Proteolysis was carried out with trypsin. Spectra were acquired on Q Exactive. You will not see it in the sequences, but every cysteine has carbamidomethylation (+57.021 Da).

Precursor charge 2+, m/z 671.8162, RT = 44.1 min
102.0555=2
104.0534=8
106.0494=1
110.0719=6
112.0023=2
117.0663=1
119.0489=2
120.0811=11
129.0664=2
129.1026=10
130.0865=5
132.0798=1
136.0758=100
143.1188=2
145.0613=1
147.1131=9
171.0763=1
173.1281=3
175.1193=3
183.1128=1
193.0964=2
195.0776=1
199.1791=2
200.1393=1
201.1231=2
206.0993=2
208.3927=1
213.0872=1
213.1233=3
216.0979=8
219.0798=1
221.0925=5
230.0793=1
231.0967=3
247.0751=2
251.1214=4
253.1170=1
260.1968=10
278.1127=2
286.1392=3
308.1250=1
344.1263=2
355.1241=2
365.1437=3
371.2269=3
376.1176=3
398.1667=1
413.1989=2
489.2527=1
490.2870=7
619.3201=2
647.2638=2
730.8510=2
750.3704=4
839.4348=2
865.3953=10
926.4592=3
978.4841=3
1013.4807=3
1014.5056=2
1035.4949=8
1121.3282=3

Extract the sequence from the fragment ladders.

For precursor m/z 671.8162 and charge 2+: neutral mass 1341.618 Da.

y series, C-terminal residue first, counted from water plus a proton (19.018):
y1 147.1131: +128.0953 = K
y2 260.1968: +113.0837 = L/I
y4 490.2870: +230.0902 = maybe E + T, or M + V; order not shown
y5 619.3201: +129.0331 = E
y6 750.3704: +131.0503 = M
y7 865.3953: +115.0249 = D
y8 978.4841: +113.0888 = L/I
y9 1035.4949: +57.0108 = G
Final y -> MH+: 307.13 = a gap, not read here

The b ions, taken from the N-terminus, build up from a proton (1.007):
b2 145.0613: +144.0540 = maybe G + S; order not shown
b3 308.1250: +163.0637 = Y
b4 365.1437: +57.0187 = G

These steps get as far as <gap 144.0540>YGLDME<gap 230.0902>LK, leaving the gaps open. Any L could be I.

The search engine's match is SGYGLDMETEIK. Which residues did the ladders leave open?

SG weighs 144.053, for the gap of 144.0540.
TE weighs 230.090, for the gap of 230.0902.
Peptide mass: 1341.612 Da (calculated).

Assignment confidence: 0.99
Fragment matches:
- 147.1131: y(1)
- 260.1968: y(2)
- 490.2870: y(4)
- 619.3201: y(5)
- 750.3704: y(6)
- 865.3953: y(7)
- 978.4841: y(8)
- 1035.4949: y(9)
- 145.0613: b(2)
- 308.1250: b(3)
- 365.1437: b(4)
- 129.1026: y(1)-H2O
- 130.0865: y(1)-NH3
- 371.2269: y(3)-H2O
- 117.0663: a(2)
- 193.0964: GY-CO internal
- 213.0872: ET-H2O internal
- 219.0798: DM-CO internal
- 221.0925: GY internal
- 231.0967: ET internal
- 247.0751: DM internal
- 278.1127: GYG internal
- 286.1392: GLD internal
- 376.1176: DME internal
- 102.0555: Imm-E
- 104.0534: Imm-M
- 136.0758: Imm-Y